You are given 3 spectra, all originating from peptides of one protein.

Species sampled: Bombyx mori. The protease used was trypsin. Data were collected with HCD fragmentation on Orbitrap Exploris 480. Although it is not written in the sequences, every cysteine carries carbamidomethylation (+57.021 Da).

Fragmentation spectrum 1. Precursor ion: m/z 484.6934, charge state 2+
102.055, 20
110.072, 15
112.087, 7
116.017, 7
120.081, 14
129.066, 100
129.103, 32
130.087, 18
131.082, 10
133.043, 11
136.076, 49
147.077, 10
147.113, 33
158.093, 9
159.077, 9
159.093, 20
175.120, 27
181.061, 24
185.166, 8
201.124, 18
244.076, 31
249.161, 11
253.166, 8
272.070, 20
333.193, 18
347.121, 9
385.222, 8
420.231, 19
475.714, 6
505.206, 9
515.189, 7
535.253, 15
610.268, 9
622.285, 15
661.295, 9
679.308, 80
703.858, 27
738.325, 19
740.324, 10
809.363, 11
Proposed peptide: ECGSDSWK, 0.99
Fragment assignments:
102.055, 20 a1
110.072, 15 n/a
112.087, 7 n/a
116.017, 7 n/a
120.081, 14 n/a
129.066, 100 n/a
129.103, 32 y1-H2O
130.087, 18 y1-NH3
131.082, 10 n/a
133.043, 11 imm(C(cam))
136.076, 49 n/a
147.077, 10 n/a
147.113, 33 y1
158.093, 9 n/a
159.077, 9 n/a
159.093, 20 imm(W)
175.120, 27 n/a
181.061, 24 n/a
185.166, 8 n/a
201.124, 18 n/a
244.076, 31 n/a
249.161, 11 n/a
253.166, 8 n/a
272.070, 20 b2-H2O
333.193, 18 y2
347.121, 9 int. GSDS
385.222, 8 n/a
420.231, 19 y3
475.714, 6 n/a
505.206, 9 n/a
515.189, 7 n/a
535.253, 15 y4
610.268, 9 n/a
622.285, 15 y5
661.295, 9 y6-H2O
679.308, 80 y6
703.858, 27 n/a
738.325, 19 n/a
740.324, 10 n/a
809.363, 11 n/a

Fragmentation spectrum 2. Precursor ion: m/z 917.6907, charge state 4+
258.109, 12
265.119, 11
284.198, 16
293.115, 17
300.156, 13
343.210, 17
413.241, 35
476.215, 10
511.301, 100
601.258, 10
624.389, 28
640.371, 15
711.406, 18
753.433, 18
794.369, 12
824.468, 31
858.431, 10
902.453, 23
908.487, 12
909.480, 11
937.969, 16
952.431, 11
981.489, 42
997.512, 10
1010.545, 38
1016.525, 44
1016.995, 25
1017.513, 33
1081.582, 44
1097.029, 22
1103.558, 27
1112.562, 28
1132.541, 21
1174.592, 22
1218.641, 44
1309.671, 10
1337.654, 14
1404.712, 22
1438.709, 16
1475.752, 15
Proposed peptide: VIAEVQAGSAADYEACASAAQEAWHAWAELPAPAR, 0.99
Fragment assignments:
258.109, 12 int. QE
265.119, 11 int. YE-CO
284.198, 16 b3
293.115, 17 int. YE
300.156, 13 int. AEV
343.210, 17 y3
413.241, 35 b4
476.215, 10 n/a
511.301, 100 y5
601.258, 10 n/a
624.389, 28 y6
640.371, 15 b6
711.406, 18 b7
753.433, 18 y7
794.369, 12 n/a
824.468, 31 y8
858.431, 10 n/a
902.453, 23 y16²⁺
908.487, 12 b10-H2O
909.480, 11 b10-NH3
937.969, 16 y17²⁺
952.431, 11 n/a
981.489, 42 y18²⁺
997.512, 10 n/a
1010.545, 38 y9
1016.525, 44 n/a
1016.995, 25 y19²⁺
1017.513, 33 n/a
1081.582, 44 y10
1097.029, 22 y20²⁺
1103.558, 27 n/a
1112.562, 28 b12
1132.541, 21 y21²⁺
1174.592, 22 n/a
1218.641, 44 y11
1309.671, 10 n/a
1337.654, 14 n/a
1404.712, 22 y12
1438.709, 16 n/a
1475.752, 15 y13

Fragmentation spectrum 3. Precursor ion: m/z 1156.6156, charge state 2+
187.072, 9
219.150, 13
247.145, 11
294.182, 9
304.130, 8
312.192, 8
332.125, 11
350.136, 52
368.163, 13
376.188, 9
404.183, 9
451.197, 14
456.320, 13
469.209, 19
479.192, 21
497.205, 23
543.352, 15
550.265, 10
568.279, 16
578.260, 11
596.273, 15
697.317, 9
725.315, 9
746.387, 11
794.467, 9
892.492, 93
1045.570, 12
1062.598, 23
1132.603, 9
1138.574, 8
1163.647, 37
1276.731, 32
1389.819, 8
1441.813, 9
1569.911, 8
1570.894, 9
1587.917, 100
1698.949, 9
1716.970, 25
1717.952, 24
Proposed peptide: EGYFVEPTIITGLPHDSPIVK, 0.99
Fragment assignments:
187.072, 9 b2
219.150, 13 int. FV-CO
247.145, 11 int. FV
294.182, 9 int. PTI-H2O
304.130, 8 n/a
312.192, 8 int. PTI
332.125, 11 b3-H2O
350.136, 52 b3
368.163, 13 int. GYF
376.188, 9 int. FVE
404.183, 9 n/a
451.197, 14 n/a
456.320, 13 y4
469.209, 19 a4
479.192, 21 b4-H2O
497.205, 23 b4
543.352, 15 y5
550.265, 10 n/a
568.279, 16 a5
578.260, 11 b5-H2O
596.273, 15 b5
697.317, 9 a6
725.315, 9 b6
746.387, 11 n/a
794.467, 9 y15²⁺
892.492, 93 y8
1045.570, 12 y10-NH3
1062.598, 23 y10
1132.603, 9 n/a
1138.574, 8 n/a
1163.647, 37 y11
1276.731, 32 y12
1389.819, 8 y13
1441.813, 9 n/a
1569.911, 8 y15-H2O
1570.894, 9 y15-NH3
1587.917, 100 y15
1698.949, 9 y16-H2O
1716.970, 25 y16
1717.952, 24 n/a

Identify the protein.
aldehyde dehydrogenase (NAD(+)) (A0A8R1WMM3).

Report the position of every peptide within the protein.
VIAEVQAGSAADYEACASAAQEAWHAWAELPAPAR (70-104), EGYFVEPTIITGLPHDSPIVK (401-421), ECGSDSWK (503-510).

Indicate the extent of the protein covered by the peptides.
A total of 64 of 537 residues (12%).